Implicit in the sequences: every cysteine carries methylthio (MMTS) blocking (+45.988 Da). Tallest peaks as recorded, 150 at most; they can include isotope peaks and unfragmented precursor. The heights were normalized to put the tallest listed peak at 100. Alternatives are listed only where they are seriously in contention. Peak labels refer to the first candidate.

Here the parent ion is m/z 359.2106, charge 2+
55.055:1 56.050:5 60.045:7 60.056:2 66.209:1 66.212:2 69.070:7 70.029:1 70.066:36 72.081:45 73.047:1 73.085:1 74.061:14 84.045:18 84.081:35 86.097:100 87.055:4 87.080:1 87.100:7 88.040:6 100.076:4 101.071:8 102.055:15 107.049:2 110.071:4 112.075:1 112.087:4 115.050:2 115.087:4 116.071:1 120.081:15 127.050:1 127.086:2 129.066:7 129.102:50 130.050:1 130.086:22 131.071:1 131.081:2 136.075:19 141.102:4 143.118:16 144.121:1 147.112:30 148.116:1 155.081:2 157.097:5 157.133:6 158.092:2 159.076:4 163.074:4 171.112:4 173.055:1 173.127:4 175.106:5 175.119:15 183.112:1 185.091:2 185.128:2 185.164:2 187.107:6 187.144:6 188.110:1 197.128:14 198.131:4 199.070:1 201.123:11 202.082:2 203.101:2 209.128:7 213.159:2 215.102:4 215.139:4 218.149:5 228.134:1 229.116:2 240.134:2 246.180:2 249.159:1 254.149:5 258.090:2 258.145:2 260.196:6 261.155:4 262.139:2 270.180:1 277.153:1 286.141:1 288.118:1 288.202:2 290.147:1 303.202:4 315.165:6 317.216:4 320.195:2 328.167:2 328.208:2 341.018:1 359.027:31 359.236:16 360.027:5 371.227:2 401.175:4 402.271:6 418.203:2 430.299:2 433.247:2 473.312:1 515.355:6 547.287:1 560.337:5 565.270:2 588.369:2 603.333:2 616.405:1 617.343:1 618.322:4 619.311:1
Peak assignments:
mz,ion
147.112,y1
218.149,y2
317.216,y3
430.299,y4
588.369,y6
130.050,b1
288.118,b3
129.102,y1-18
130.086,y1-17
201.123,y2-17
199.070,b2-18
102.055,a1
371.227,int(SAIV)
60.045,immonium S
72.081,immonium V
84.081,immonium K-17
86.097,immonium L/I
73.085,immonium V isotope
87.100,immonium L/I isotope
148.116,y1 isotope
Peptide: [+42.0106]-SSAIVAK (confidence 95%)
Precursor error: -0.3 ppm
Explained intensity: 43%
Cleavages seen: 5 of 6
Source protein: Uncharacterized protein YLR179C (YLR179C, Q06252)
Location: 2-8
Protein's organism: Saccharomyces cerevisiae

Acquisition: Sample from Saccharomyces cerevisiae. Experimental condition: material: whole cell lysate, affinity pulldown eluate; medium: YPD; time: mid-exponential phase. Digestion protease: trypsin. Data were collected on Q Exactive.